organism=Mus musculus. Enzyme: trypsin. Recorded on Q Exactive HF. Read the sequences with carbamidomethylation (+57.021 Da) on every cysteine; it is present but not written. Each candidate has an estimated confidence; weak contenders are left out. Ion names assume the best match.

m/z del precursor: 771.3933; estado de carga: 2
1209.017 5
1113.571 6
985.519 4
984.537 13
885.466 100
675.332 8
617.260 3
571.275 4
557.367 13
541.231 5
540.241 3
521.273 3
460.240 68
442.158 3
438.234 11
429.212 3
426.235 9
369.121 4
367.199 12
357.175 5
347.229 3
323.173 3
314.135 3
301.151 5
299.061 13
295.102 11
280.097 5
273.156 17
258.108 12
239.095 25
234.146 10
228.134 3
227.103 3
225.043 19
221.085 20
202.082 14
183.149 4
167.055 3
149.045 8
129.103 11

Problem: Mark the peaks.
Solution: 234.146 (y(2) +SK) | 460.240 (y(4) +PE) | 675.332 (y(6) +SQ) | 885.466 (y(8) +PL) | 984.537 (y(9) +V) | 1113.571 (y(10) +E) | 202.082 (b(3) +SGG) | 301.151 (b(4) +V) | 429.212 (b(5) +Q) | 129.103 (y(1)-18) | 571.275 (y(5)-17) | 540.241 (b(6)-18) | 541.231 (b(6)-17) | 273.156 (a(4)) | 227.103 (internal PE) | 228.134 (internal VQ) | 258.108 (internal QE) | 314.135 (internal PES) | 357.175 (internal VQE) | 426.235 (internal PLSQ)

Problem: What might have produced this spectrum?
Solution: SGGVQEVPLSQPESK - 0.99

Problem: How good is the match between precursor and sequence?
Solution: From the calculated m/z, 771.3939, an error of -0.8 ppm follows.

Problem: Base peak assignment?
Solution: At m/z 885.466: y(8), corresponding to the last 8 residues (PLSQPESK), charge 1+.

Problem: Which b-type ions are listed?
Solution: b3, b4 and b5.

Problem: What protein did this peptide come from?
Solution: Collagen alpha-3(VI) chain (Col6a3, E9PWQ3), residues 820 to 834.